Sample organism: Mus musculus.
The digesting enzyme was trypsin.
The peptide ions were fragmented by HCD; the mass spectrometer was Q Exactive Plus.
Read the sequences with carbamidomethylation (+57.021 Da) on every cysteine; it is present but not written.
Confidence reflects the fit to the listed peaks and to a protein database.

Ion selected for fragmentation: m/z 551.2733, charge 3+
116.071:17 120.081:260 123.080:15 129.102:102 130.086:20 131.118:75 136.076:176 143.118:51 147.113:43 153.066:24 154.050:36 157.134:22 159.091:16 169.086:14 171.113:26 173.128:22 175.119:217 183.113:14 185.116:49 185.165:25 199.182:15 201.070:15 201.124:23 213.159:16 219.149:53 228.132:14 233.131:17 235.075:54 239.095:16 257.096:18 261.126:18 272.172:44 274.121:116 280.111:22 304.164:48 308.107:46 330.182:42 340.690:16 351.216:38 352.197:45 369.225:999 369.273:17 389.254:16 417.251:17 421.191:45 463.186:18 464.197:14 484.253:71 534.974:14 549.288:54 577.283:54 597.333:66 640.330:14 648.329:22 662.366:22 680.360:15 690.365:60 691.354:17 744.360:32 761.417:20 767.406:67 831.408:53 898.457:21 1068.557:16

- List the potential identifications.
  {"LCFVGLMSM[Oxidation]IDPPR": "98%"}

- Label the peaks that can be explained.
  * 175.119 = y1
* 272.172 = y2
* 369.225 = y3
* 185.116 = y3^2+
* 484.253 = y4
* 597.333 = y5
* 831.408 = y7
* 274.121 = b2
* 421.191 = b3
* 577.283 = b5
* 690.365 = b6
* 351.216 = y3-H2O
* 352.197 = y3-NH3
* 767.406 = y7-CH4SO
* 1068.557 = y10-CH4SO
* 549.288 = a5
* 662.366 = a6
* 143.118 = int. GL-CO
* 171.113 = int. GL
* 233.131 = int. M[Oxidation]I-CO
* 235.075 = int. SM[Oxidation]
* 261.126 = int. M[Oxidation]I
* 280.111 = int. CF-CO
* 304.164 = int. FVG
* 308.107 = int. CF
* 417.251 = int. FVGL
* 463.186 = int. SM[Oxidation]ID
* 464.197 = int. CFVG
* 120.081 = imm(F)

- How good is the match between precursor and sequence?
  Error in ppm: +2.9 (calculated m/z 551.2717).

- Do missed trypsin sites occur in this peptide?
  Count: 0.

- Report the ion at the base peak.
  What appears at m/z 369.225 is y3, namely the last 3 residues (PPR), charge 1+.